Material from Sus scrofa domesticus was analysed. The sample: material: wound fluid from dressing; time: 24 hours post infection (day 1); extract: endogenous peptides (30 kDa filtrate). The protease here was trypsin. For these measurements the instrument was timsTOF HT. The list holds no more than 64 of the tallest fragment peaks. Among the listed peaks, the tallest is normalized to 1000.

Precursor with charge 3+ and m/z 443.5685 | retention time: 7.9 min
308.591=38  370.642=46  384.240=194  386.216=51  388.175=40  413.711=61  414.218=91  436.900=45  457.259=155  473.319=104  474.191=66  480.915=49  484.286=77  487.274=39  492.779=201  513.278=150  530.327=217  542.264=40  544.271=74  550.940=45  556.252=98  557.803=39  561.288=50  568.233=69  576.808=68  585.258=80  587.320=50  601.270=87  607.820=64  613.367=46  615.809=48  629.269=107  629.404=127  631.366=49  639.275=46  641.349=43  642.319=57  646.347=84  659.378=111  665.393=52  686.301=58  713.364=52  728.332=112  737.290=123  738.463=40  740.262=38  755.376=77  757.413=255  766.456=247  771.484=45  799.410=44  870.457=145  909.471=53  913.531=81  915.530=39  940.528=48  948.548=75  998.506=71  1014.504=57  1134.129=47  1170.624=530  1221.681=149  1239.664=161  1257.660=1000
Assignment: ASGEAFHVGKTPK - confident, 99%
Modifications: none; Elemental formula: C59H93N17O18; Theoretical neutral mass: 1327.6884 Da; Bonds covered: 7 of 12; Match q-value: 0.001; Measured neutral mass: 1327.684 Da; Cleavage: one end was not made by the enzyme; Order taken from the database: G3-E4, G9-K13
Fragment ions:
m/z 1257.66: y12
m/z 1170.62: y11
m/z 766.46: y7
m/z 530.33: y5
m/z 492.78: y9++
m/z 1239.66: y12-H2O
m/z 457.26: y8++
m/z 629.40: y6
m/z 913.53: y8
m/z 576.81: y11-H2O++